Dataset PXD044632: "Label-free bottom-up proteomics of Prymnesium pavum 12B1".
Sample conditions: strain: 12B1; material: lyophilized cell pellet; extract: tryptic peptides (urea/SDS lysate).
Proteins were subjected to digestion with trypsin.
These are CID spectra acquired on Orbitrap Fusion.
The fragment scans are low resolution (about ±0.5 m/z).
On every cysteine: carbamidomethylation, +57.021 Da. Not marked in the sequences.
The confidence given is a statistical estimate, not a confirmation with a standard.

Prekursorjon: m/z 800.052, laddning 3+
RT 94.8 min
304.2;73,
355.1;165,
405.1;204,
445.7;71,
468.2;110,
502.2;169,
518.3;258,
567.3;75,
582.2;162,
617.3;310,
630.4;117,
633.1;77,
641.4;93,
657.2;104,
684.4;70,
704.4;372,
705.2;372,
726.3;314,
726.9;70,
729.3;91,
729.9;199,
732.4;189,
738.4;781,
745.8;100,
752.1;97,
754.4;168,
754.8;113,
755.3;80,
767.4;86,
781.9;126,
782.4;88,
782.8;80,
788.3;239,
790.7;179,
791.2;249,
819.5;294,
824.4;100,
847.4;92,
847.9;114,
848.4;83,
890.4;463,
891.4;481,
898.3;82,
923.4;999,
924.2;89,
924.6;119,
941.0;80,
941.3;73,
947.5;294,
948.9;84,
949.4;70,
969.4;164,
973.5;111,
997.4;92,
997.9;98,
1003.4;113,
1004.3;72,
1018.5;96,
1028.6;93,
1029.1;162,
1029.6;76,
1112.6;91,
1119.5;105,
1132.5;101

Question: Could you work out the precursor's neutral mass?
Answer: Take the m/z, subtract 1.00728, multiply what remains by 3, and you get 2397.134 Da.

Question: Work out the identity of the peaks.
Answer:
* 923.4 = b8
* 738.4 = y13^2+
* 891.4 = b16^2+
* 726.3 = b13^2+
* 617.3 = y5
* 819.5 = y7
* 947.5 = y8
* 518.3 = y4
* 405.1 = y3
* 732.4 = y6
* 790.7 = b14^2+
* 1119.5 = b10
* 1132.5 = y10
* 824.4 = b7
* 1018.5 = y9
* 997.4 = b18^2+
* 1112.6 = b20^2+
* 924.2 = b8 M+1
* 941.0 = b17^2+
* 304.2 = y2

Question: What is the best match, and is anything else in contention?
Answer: VEDHDDLVPVFNAQSDVLTER
Match confidence: 0.99

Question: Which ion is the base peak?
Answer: m/z 923.4 is b8: the first 8 residues (VEDHDDLV), charge 1+.

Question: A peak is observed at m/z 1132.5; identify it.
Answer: Peak at m/z 1132.5, assigned y10: the last 10 residues (NAQSDVLTER), charge 1+.

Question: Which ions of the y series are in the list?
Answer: y2, y3, y4, y5, y6, y7, y8, y9, y10 and y13.

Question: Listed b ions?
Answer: b7, b8, b10, b13, b14, b16, b17, b18 and b20.